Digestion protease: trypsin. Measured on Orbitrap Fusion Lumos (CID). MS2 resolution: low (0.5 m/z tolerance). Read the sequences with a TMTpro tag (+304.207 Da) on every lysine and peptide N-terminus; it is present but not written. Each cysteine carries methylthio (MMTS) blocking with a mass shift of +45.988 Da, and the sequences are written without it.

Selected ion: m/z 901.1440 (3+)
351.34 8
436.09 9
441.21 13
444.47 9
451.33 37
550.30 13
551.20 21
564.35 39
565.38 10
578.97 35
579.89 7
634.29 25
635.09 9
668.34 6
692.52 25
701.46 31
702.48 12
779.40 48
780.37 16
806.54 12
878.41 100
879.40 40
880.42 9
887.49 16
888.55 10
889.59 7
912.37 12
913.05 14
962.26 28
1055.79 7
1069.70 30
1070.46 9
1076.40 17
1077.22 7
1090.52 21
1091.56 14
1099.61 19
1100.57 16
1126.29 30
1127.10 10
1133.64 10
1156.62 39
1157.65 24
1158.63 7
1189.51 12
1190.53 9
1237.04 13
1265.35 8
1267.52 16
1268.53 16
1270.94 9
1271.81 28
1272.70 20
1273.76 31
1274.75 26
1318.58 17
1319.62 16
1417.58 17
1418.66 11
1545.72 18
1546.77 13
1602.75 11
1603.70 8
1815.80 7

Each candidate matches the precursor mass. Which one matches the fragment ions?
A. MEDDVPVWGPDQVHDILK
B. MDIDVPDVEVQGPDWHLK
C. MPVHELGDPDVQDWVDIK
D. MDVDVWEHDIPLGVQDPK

Best fit: B

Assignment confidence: 99%
Explained peaks: y1 = 451.33 | y2 = 564.35 | y3 = 701.46 | y3 2+ = 351.34 | y4 = 887.49 | y4 2+ = 444.47 | y6 = 1099.61 | y6 2+ = 550.30 | y7 = 1156.62 | y7 2+ = 578.97 | y9 2+ = 692.52 | y11 2+ = 806.54 | y13 2+ = 912.37 | y14 2+ = 962.26 | y16 2+ = 1076.40 | y17 2+ = 1133.64 | b1 = 436.09 | b2 = 551.20 | b4 = 779.40 | b5 = 878.41 | b7 = 1090.52 | b8 = 1189.51 | b9 = 1318.58 | b10 = 1417.58 | b11 = 1545.72 | b12 = 1602.75 | b16 2+ = 1069.70 | b17 2+ = 1126.29 | y2 13C = 565.38 | y3 13C = 702.48 | b4 13C = 780.37 | b5 13C = 879.40 | y4 13C = 888.55 | b7 13C = 1091.56 | y6 13C = 1100.57 | y7 13C = 1157.65 | b8 13C = 1190.53 | b9 13C = 1319.62 | b10 13C = 1418.66 | b11 13C = 1546.77 | b12 13C = 1603.70